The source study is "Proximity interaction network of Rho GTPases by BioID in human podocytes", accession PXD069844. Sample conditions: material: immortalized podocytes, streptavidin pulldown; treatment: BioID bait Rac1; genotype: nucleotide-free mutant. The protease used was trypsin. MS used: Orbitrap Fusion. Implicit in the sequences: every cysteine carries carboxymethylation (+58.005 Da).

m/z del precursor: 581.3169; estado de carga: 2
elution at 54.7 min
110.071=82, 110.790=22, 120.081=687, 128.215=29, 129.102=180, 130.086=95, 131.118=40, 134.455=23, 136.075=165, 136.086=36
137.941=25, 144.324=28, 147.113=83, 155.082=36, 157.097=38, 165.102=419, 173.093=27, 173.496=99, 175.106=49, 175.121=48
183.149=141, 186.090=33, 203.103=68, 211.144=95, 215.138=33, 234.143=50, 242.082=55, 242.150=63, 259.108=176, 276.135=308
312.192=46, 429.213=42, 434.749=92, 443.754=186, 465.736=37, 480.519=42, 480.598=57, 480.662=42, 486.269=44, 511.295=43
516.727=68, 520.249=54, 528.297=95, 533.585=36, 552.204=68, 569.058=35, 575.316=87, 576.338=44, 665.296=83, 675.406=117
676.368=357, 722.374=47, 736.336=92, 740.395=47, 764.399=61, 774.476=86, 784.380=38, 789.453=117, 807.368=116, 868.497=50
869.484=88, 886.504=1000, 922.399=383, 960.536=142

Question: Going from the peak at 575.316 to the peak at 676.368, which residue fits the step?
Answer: Subtraction gives 101.052, which matches the residue mass of threonine (T) (101.048).

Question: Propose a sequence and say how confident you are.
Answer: FQPLTAQQTK (0.99)

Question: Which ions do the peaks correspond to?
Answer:
ion	m/z
imm F	120.081
y1-H2O	129.102
y1-NH3	130.086
y1	147.113
int. TA-H2O	155.082
int. TA	173.093
int. PL-CO	183.149
int. PL	211.144
int. LT	215.138
b2-NH3	259.108
b2	276.135
int. PLT	312.192
int. TAQQ	429.213
y8-H2O^2+	434.749
y8^2+	443.754
b4	486.269
y5	575.316
y6	676.368
y7	789.453
y8-H2O	868.497
y8-NH3	869.484
y8	886.504
Probably mixed in: IQDAALSCER (2+, m/z 582.27): y1 175.121, b2 242.150, y5 665.296, y6 736.336, y7 807.368, y8 922.399